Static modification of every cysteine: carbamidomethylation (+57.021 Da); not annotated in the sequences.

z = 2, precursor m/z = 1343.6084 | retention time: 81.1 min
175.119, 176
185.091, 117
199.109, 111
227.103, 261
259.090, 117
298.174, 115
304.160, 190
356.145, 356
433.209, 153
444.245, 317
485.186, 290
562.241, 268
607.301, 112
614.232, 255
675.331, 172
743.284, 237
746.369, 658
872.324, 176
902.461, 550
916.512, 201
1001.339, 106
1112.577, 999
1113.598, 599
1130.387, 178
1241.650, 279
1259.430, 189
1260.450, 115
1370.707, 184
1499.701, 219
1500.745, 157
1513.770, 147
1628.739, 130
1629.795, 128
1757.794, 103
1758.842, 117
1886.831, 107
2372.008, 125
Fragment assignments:
y1	175.119
b2-18	185.091
PE-28 internal	199.109
PE internal	227.103
EE internal	259.090
b3-18	298.174
y2	304.160
PEE internal	356.145
y3	433.209
PEEE internal	485.186
y4	562.241
PEEEE internal	614.232
y5	675.331
y6	746.369
y8	902.461
y10	1112.577
y11	1241.650
y12	1370.707
y13	1499.701
y14	1628.739
y15	1757.794
y16	1886.831
Hits: {"TTIPEEEEEEEEEPIGVAIEEER": "99%"}
Modified residues: none | Precursor mass error: -0.2 ppm | Explained intensity: 67% | Backbone bonds with an ion: 14 of 22 | From protein: Lamin-B1 (Lmnb1, G3V7U4) | Location: 548-570 | Observed mass: 2685.202 Da | Residues the ladder does not order: T1-E7, P14-I15, G16-V17

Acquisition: Sample organism: Rattus norvegicus. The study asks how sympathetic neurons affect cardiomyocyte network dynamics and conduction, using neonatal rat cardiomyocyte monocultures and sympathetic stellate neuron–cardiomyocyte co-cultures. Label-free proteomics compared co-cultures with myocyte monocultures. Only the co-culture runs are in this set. Protease: trypsin. Spectra from Q Exactive.